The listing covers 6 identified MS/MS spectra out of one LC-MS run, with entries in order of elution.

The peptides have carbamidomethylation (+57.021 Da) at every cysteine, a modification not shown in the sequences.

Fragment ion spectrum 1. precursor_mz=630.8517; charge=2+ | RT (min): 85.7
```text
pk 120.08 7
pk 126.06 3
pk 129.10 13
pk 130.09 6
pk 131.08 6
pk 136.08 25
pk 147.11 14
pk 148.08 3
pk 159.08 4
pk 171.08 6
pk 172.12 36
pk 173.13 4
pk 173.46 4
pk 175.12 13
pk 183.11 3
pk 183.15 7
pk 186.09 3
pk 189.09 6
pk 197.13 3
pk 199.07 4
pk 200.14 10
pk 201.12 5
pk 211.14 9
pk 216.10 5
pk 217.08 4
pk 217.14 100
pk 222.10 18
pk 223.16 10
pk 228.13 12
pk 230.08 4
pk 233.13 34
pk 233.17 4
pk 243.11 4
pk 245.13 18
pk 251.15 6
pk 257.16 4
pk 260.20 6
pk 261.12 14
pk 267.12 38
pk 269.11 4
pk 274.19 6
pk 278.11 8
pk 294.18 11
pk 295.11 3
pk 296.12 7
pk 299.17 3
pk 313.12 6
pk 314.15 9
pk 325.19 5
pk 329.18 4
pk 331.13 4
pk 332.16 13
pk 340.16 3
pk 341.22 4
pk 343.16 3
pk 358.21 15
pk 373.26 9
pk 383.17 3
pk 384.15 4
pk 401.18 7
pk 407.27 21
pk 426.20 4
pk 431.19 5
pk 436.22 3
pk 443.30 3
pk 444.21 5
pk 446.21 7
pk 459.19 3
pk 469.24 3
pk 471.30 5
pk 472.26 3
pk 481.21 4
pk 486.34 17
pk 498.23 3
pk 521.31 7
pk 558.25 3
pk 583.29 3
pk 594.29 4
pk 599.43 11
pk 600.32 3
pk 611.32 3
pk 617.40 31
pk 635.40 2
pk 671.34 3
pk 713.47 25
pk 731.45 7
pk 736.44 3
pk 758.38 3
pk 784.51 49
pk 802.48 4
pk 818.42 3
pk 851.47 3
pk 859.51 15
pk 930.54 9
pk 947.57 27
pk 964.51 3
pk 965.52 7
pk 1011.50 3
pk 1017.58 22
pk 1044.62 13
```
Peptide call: ESPYANILVVR
Match probability: 99%
Other possibilities: none
PTMs: none | Matched intensity: 27% | Neutral mass: 1259.689 Da
Matched peaks: y1 (175.12); y2 (274.19); y3 (373.26); y4 (486.34); y5 (599.43); y6 (713.47); y7 (784.51); y8 (947.57); y9 (1044.62); b2 (217.08); y2-NH3 (257.16); y8-NH3 (930.54); b2-H2O (199.07); b3-H2O (296.12); b4-H2O (459.19); a2 (189.09); internal-ANI (299.17); internal-PYA (332.16); internal-NIL (341.22); internal-PYAN (446.21); imm. Y (136.08)

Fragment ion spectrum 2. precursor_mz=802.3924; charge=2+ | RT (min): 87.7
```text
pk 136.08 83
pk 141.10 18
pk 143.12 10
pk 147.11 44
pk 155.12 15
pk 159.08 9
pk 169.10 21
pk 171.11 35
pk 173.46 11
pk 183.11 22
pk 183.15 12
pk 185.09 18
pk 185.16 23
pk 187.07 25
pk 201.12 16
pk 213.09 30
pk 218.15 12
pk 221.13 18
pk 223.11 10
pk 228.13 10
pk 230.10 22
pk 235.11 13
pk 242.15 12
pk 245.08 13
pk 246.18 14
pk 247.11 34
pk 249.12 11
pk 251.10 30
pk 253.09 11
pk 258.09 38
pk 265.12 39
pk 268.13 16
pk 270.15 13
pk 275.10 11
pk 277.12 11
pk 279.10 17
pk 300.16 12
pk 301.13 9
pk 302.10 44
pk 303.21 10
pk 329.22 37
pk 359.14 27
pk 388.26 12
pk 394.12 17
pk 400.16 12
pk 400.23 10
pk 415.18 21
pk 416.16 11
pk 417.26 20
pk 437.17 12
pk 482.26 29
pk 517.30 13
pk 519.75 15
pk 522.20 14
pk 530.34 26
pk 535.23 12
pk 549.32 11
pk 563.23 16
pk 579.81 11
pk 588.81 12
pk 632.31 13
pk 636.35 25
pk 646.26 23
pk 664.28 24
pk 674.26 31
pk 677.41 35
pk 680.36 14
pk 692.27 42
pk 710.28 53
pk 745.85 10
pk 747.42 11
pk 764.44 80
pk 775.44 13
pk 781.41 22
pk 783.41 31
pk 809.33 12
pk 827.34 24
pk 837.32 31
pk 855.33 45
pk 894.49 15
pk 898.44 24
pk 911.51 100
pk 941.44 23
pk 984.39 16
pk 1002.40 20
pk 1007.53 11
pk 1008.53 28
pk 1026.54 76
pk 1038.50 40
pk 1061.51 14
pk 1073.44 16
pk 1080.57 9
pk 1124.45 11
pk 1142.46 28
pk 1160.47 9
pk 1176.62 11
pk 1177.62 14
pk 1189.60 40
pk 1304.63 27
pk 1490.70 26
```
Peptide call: IGEDYDFSFLNRK
Match probability: 99%
Other possibilities: none
PTMs: none | Matched intensity: 35% | Neutral mass: 1602.770 Da
Matched peaks: y1 (147.11); y2 (303.21); y3 (417.26); y4 (530.34); y5 (677.41); y6 (764.44); y7 (911.51); y8 (1026.54); y9 (1189.60); y10 (1304.63); y12 (1490.70); y12++ (745.85); b2 (171.11); b3 (300.16); b4 (415.18); y3-NH3 (400.23); y6-NH3 (747.42); y7-NH3 (894.49); y8-H2O (1008.53); a2 (143.12); internal-GED (302.10); internal-DYD (394.12); imm. Y (136.08)

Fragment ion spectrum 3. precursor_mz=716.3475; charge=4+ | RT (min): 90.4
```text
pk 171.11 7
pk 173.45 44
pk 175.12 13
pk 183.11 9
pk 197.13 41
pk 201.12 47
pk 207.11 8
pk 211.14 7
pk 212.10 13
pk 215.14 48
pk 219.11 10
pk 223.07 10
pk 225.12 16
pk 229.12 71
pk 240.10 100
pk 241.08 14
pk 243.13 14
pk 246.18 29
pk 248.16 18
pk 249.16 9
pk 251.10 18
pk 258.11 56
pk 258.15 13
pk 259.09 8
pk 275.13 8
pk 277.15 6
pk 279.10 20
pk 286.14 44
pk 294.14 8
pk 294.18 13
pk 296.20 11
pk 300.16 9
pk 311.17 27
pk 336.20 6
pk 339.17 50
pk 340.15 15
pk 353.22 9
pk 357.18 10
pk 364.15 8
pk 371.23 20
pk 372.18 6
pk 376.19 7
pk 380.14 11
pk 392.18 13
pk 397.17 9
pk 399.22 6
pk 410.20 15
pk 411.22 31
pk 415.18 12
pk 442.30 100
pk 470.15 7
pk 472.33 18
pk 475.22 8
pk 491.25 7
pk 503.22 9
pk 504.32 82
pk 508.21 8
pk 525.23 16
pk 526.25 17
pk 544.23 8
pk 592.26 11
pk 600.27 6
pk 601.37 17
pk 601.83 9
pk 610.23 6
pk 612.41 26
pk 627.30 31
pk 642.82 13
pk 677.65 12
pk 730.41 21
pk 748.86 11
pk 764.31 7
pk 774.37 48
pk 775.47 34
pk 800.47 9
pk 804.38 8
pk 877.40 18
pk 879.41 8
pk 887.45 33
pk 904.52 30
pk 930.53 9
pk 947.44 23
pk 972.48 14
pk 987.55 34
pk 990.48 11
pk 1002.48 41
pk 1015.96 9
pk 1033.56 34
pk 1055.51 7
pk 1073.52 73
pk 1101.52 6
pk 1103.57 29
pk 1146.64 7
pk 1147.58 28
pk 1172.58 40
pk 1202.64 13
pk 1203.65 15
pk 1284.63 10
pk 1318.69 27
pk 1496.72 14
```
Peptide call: ELDYLVVHHMEPDHCGSIEELALR
Match probability: 99%
Other possibilities: none
PTMs: only the fixed ones | Matched intensity: 16% | Neutral mass: 2861.361 Da
Matched peaks: y1 (175.12); y4 (472.33); y5 (601.37); y6 (730.41); y8 (930.53); y9 (987.55); y10 (1147.58); y11 (1284.63); y11++ (642.82); y13 (1496.72); y13++ (748.86); y16++ (947.44); y17++ (1015.96); y17+++ (677.65); b2 (243.13); y14-H2O++ (804.38); b2-H2O (225.12); b3-H2O (340.15); b4-H2O (503.22); a2 (215.14)
Probable co-eluting peptide: EQVADLFTDYTK [z=2] - y2 (248.16); b2 (258.11); b3 (357.18); y3 (411.22); y4 (526.25); y5 (627.30); y6 (774.37); y7 (887.45); y8 (1002.48); y9 (1073.52); y10 (1172.58)

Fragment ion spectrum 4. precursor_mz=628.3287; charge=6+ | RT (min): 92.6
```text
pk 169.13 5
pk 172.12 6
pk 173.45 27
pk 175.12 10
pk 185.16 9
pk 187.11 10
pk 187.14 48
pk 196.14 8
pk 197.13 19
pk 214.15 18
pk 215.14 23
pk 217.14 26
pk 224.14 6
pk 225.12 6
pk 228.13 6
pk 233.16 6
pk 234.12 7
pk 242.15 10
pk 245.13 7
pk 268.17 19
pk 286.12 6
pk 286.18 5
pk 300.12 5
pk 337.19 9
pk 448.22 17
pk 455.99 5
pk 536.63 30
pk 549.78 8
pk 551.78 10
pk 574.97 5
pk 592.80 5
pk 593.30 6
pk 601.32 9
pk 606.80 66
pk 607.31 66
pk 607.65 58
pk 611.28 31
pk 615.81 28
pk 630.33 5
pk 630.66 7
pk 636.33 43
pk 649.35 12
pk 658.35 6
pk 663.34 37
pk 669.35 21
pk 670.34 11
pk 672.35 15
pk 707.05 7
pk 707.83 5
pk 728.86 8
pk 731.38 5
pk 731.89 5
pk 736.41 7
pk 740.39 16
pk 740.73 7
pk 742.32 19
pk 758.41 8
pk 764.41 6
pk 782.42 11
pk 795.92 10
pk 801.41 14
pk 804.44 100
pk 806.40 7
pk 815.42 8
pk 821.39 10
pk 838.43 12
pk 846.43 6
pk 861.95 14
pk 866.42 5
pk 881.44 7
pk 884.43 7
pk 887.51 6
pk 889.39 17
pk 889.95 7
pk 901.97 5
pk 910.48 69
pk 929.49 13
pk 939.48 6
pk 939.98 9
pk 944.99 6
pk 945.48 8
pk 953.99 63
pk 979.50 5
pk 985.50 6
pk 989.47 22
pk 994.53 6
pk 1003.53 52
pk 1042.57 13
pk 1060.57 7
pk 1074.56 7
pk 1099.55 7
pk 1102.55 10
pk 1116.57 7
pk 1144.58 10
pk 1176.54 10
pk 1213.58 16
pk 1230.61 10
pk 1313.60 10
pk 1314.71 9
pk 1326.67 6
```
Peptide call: QLGMTRPAFGGNLMATIVSPDHRPQMATVRPGVMK
Match probability: 90%
Other possibilities: none
PTMs: none | Matched intensity: 60% | Neutral mass: 3763.929 Da
Matched peaks: y8 (887.51); y12 (1314.71); y14++ (804.44); y14+++ (536.63); y15++ (861.95); y15+++ (574.97); y16++ (910.48); y17++ (953.99); y17+++ (636.33); y18++ (1003.53); y18+++ (669.35); y19+++ (707.05); y20+++ (740.73); y21+++ (764.41); b2 (242.15); b11 (1116.57); b12 (1230.61); b12++ (615.81); b13++ (672.35); y12-NH3++ (649.35); y14-NH3++ (795.92); y16-NH3++ (901.97); y17-H2O++ (944.99); y17-NH3++ (945.48); b2-H2O (224.14); b2-NH3 (225.12); b6-NH3 (670.34); b8-NH3 (838.43); b9-NH3 (985.50); b11-NH3 (1099.55); b11-H2O++ (549.78); b12-NH3 (1213.58); b12-H2O++ (606.80); b13-NH3 (1326.67); b13-H2O++ (663.34); b14-H2O++ (728.86); a2 (214.15); internal-VS (187.11); internal-TI-CO (187.14); internal-TI-H2O (197.13); internal-TI (215.14); internal-LM-CO (217.14); internal-NL (228.13); internal-LM (245.13); internal-ATI-H2O (268.17); internal-ATI (286.18); internal-SPD (300.12)

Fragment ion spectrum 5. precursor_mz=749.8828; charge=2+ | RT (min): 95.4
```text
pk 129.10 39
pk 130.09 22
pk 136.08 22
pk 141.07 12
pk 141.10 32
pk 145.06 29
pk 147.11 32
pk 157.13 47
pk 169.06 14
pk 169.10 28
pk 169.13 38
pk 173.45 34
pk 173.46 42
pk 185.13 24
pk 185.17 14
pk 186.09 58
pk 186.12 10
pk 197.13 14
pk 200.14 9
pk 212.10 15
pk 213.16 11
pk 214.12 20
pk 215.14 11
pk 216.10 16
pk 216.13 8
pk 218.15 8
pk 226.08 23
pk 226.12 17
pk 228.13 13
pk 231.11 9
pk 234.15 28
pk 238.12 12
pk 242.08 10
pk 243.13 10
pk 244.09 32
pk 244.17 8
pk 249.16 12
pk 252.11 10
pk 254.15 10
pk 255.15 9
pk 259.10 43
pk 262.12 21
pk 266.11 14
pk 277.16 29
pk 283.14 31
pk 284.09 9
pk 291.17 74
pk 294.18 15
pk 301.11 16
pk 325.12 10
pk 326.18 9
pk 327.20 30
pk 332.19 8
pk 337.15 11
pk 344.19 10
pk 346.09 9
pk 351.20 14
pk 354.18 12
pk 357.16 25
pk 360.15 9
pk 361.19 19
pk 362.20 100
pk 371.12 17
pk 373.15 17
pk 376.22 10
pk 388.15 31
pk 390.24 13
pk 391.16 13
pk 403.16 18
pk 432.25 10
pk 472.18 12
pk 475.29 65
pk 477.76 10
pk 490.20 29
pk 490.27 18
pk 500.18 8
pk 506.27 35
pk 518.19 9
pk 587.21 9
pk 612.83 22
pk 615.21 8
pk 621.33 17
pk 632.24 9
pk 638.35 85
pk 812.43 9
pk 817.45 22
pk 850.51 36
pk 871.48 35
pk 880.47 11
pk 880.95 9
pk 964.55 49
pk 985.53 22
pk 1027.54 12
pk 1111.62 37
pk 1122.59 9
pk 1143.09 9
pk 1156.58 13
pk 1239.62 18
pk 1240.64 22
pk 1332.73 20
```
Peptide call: SGNEFNVLYLAGSK
Match probability: 99%
Other possibilities: none
PTMs: none | Matched intensity: 44% | Neutral mass: 1497.751 Da
Matched peaks: y1 (147.11); y2 (234.15); y3 (291.17); y4 (362.20); y5 (475.29); y6 (638.35); y7++ (376.22); y8 (850.51); y9 (964.55); y10 (1111.62); b2 (145.06); b3 (259.10); b4 (388.15); y1-H2O (129.10); y1-NH3 (130.09); y2-H2O (216.13); y4-H2O (344.19); y6-NH3 (621.33); b3-NH3 (242.08); b4-NH3 (371.12); b5-NH3 (518.19); b6-NH3 (632.24); a4 (360.15); internal-AGS (216.10); internal-GNE (301.11); internal-NVL (327.20); internal-FNV (361.19); internal-NEF-H2O (373.15); internal-LYL (390.24); internal-NEF (391.16); internal-NVLY (490.27); imm. Y (136.08)

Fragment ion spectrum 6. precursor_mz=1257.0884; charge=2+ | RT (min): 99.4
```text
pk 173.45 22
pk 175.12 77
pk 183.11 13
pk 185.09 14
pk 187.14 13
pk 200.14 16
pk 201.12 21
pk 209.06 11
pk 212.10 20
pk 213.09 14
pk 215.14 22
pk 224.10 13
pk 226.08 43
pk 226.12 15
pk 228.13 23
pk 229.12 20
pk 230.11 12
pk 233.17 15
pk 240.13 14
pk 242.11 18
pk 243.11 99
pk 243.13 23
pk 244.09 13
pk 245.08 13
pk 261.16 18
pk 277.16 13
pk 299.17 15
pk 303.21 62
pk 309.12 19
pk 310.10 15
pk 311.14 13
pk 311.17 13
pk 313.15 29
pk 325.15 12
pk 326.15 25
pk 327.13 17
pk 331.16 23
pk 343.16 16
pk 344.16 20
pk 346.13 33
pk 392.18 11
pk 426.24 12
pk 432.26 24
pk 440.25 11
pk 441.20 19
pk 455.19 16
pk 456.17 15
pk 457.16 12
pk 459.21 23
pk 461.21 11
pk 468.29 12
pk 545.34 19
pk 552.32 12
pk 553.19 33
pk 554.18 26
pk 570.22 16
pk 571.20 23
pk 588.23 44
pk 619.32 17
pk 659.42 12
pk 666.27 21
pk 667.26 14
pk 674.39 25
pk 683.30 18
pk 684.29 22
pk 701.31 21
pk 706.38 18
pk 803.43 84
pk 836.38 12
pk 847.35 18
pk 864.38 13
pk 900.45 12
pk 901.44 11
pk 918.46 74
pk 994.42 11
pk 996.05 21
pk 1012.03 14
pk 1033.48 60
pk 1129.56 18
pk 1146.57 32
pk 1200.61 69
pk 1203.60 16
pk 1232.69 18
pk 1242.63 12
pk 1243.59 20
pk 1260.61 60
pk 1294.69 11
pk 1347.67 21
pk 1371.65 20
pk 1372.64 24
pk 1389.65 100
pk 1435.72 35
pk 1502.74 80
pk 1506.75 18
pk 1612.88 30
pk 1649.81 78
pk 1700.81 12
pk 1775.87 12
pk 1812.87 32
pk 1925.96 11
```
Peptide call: NQTEDLYFIENIDDEEIEKR
Match probability: 99%
Other possibilities: none
PTMs: none | Matched intensity: 67% | Neutral mass: 2512.162 Da
Matched peaks: y1 (175.12); y2 (303.21); y3 (432.26); y4 (545.34); y5 (674.39); y6 (803.43); y7 (918.46); y8 (1033.48); y9 (1146.57); y10 (1260.61); y11 (1389.65); y12 (1502.74); y13 (1649.81); y14 (1812.87); y15 (1925.96); b2 (243.11); b3 (344.16); b5 (588.23); b6 (701.31); b7 (864.38); y7-H2O (900.45); y7-NH3 (901.44); y10-NH3 (1243.59); y11-H2O (1371.65); b2-NH3 (226.08); b3-H2O (326.15); b3-NH3 (327.13); b4-H2O (455.19); b4-NH3 (456.17); b5-H2O (570.22); b5-NH3 (571.20); b6-H2O (683.30); b6-NH3 (684.29); b7-NH3 (847.35); b8-NH3 (994.42); a7 (836.38); internal-NI-CO (200.14); internal-DL-CO (201.12); internal-QT-H2O (212.10); internal-IE-CO (215.14); internal-NI (228.13); internal-DL (229.12); internal-QT (230.11); internal-FI-CO (233.17); internal-IE (243.13); internal-EN (244.09); internal-ED (245.08); internal-FI (261.16); internal-LY (277.16); internal-YF (311.14); internal-NID (343.16); internal-TED (346.13); internal-DLY (392.18); internal-TEDL (459.21); y11-H2O iso1 (1372.64)

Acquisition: Material from Fusobacterium nucleatum subsp. nucleatum ATCC 23726 was analysed. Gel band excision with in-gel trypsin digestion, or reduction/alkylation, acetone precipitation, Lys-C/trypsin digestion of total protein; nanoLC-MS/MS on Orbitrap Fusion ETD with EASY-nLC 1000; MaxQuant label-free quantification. Sample conditions: strain: ATCC 23726; material: cells; genome: NZ_CP028109.1. Cleavage enzyme: trypsin. The mass spectrometer used was Orbitrap Fusion, with HCD as the fragmentation method.